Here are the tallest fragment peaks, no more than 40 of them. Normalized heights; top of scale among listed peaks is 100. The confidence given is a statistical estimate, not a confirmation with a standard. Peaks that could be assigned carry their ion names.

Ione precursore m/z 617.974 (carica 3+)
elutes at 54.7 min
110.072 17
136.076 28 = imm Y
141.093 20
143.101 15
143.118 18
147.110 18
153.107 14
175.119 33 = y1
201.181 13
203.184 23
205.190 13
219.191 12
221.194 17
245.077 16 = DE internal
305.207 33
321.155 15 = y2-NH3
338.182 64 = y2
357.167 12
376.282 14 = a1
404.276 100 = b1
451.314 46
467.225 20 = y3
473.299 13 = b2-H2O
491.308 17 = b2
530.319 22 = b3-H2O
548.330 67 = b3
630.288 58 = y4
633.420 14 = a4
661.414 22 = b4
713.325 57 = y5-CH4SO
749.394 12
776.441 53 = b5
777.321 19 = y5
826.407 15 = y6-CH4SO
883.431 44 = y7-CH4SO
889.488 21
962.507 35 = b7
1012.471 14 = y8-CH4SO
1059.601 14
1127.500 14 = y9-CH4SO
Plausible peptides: {"(+304.21)-VSGLDEGLM(+15.99)YEYR": "99%"}
Calculated mass: 1850.9027 Da
Backbone bonds with an ion: 11 of 12
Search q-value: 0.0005
Neutral mass: 1850.900 Da

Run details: Source species: Sus scrofa domesticus. The peptides come from proteins digested with trypsin. Which instrument and fragmentation? Orbitrap Fusion and HCD.